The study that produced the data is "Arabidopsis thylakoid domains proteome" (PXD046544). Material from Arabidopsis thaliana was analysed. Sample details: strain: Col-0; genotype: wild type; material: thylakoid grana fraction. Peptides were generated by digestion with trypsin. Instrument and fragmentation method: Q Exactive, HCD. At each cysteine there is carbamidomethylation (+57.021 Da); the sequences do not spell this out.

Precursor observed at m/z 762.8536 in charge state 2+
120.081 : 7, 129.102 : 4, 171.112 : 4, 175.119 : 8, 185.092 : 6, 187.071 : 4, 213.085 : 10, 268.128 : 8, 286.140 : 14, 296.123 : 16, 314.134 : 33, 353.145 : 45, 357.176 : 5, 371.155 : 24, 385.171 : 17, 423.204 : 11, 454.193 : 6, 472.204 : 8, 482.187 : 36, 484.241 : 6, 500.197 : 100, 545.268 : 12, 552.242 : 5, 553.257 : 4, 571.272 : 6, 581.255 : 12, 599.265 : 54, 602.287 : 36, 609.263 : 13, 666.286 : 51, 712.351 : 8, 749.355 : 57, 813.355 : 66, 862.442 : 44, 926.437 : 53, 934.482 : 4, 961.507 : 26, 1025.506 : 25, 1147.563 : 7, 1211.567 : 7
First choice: (+27.99)-SPTGEVIFGGETM(+15.99)R
Match probability: 70%
Other contenders: S(+27.99)PTGEVIFGGETM(+15.99)R [15%]
Protein: Photosystem II CP43 reaction center protein (psbC, P56778) | Observed mass: 1523.693 Da
Peak assignments (best match):
120.081 : 7 <immonium F>, 129.102 : 4 <?>, 171.112 : 4 <?>, 175.119 : 8 <y_1>, 185.092 : 6 <a_2>, 187.071 : 4 <internal GE>, 213.085 : 10 <b_2>, 268.128 : 8 <?>, 286.140 : 14 <a_3>, 296.123 : 16 <b_3-H2O>, 314.134 : 33 <b_3>, 353.145 : 45 <b_4-H2O>, 357.176 : 5 <?>, 371.155 : 24 <b_4>, 385.171 : 17 <internal PTGE>, 423.204 : 11 <y_3>, 454.193 : 6 <?>, 472.204 : 8 <a_5>, 482.187 : 36 <b_5-H2O>, 484.241 : 6 <internal PTGEV>, 500.197 : 100 <b_5>, 545.268 : 12 <y_5-CH4SO>, 552.242 : 5 <y_4>, 553.257 : 4 <?>, 571.272 : 6 <a_6>, 581.255 : 12 <b_6-H2O>, 599.265 : 54 <b_6>, 602.287 : 36 <y_6-CH4SO>, 609.263 : 13 <y_5>, 666.286 : 51 <y_6>, 712.351 : 8 <b_7>, 749.355 : 57 <y_7-CH4SO>, 813.355 : 66 <y_7>, 862.442 : 44 <y_8-CH4SO>, 926.437 : 53 <y_8>, 934.482 : 4 <?>, 961.507 : 26 <y_9-CH4SO>, 1025.506 : 25 <y_9>, 1147.563 : 7 <?>, 1211.567 : 7 <y_11>